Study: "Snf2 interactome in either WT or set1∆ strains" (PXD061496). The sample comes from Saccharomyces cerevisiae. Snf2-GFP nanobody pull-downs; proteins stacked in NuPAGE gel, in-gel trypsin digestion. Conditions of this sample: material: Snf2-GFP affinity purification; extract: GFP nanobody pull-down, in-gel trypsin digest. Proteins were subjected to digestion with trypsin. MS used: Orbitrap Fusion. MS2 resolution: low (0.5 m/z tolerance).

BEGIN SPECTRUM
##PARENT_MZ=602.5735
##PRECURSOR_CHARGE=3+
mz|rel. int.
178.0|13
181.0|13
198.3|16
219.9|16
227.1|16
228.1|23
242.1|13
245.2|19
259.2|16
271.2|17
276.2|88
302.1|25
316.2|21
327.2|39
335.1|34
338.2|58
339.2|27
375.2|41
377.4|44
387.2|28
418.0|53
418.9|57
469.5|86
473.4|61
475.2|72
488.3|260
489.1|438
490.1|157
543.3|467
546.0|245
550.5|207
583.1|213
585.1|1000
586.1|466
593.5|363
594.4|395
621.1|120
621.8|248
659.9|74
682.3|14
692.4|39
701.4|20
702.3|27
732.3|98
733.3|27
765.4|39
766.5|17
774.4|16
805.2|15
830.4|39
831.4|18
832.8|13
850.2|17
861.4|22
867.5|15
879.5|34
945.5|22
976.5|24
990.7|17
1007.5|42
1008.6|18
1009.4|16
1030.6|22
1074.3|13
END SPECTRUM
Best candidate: ARDD(cam)ADEDEEDPDTR
Confidence in the match: outside chance, 20%
Close rivals: ARD(cam)DADEDEEDPDTR (outside chance, 20%); ARDDAD(cam)EDEEDPDTR (outside chance, 15%); (cam)-ARDDADEDEEDPDTR (outside chance, 10%)
Ions assigned under the best match:
- 276.2: y2
- 488.3: y4
- 732.3: y6
- 861.4: y7
- 976.5: y8
- 489.1: y8^2
- 228.1: b2
- 701.4: b6
- 830.4: b7
- 945.5: b8
- 473.4: b8^2
- 659.9: b11^2
- 593.5: b10-18^2
- 733.3: y6 M+1
- 831.4: b7 M+1